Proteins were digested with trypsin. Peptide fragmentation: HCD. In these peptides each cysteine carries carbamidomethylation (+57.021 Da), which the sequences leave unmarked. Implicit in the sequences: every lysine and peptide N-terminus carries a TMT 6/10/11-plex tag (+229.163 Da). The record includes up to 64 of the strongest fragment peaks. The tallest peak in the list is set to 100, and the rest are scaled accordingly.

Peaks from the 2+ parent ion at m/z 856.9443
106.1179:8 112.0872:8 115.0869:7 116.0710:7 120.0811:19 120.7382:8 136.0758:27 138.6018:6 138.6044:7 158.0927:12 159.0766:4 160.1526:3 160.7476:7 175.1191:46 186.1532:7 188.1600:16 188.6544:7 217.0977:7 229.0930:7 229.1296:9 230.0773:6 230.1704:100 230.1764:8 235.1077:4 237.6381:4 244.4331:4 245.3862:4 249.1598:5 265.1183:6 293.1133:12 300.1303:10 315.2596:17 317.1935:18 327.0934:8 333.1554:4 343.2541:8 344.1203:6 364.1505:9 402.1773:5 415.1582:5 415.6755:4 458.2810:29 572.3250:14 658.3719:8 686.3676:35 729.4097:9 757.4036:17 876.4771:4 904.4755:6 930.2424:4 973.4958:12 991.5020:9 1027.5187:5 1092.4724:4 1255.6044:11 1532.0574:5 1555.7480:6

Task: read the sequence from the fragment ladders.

Converting the precursor at m/z 856.9443 (2+) to neutral mass gives 1711.874 Da.

y ladder, starting at 19.018 for water plus a proton, read from the C-terminus:
y1 175.1191: +156.1013 = R
y3 317.1935: +142.0744 = maybe A + A
y? 1027.5187: +710.3252 = residues left unassigned
y? 1255.6044: +228.0857 = perhaps M + P, or N + N (order unknown)
Whole peptide (MH+) minus the last y ion: 457.28 = perhaps D + L/I, or E + V, after taking off the terminal +229.16 (order unknown)

The b series goes from the N-terminus, and its starting value is a proton (1.007):
b1 343.2541: +342.2468 = L/I with the terminal +229.16
b2 458.2810: +115.0269 = D
b3 572.3250: +114.0440 = N
b4 686.3676: +114.0426 = N
b5 757.4036: +71.0360 = A
b6 904.4755: +147.0719 = F
b7 991.5020: +87.0265 = S

Given the precursor mass, the b ion at 991.5020 and the y ion at 317.1935 break bonds that are 405.19 apart: residues left unassigned

These steps get as far as LDNNAFS[405.19][142.0744]R, leaving the gaps open. L is written for L/I.

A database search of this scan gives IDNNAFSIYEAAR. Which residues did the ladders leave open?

IYE weighs 405.190, for the gap of 405.19.
AA weighs 142.074, for the gap of 142.0744.
Whole peptide: calculated 1711.873 Da, measured 1711.874.

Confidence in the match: 99%
Assigned peaks:
230.1704,tag ion
175.1191,y1
686.3676,b4
458.2810,b2
136.0758,Imm-Y
120.0811,Imm-F
317.1935,y3
757.4036,b5
315.2596,a1
572.3250,b3
293.1133,int YE
158.0927,y1-NH3
973.4958,b7-H2O
1255.6044,y11
300.1303,int NNA
729.4097,a5
364.1505,int YEA
229.1296,y2-NH3
991.5020,b7
343.2541,b1
112.0872,Imm-R-NH3
658.3719,a4
229.0930,int NN
217.0977,int FS-H2O
344.1203,int DNN
230.0773,int DN
904.4755,b6
265.1183,int YE-CO
415.1582,int DNNA
1027.5187,y9
333.1554,int NAF
876.4771,a6
235.1077,int FS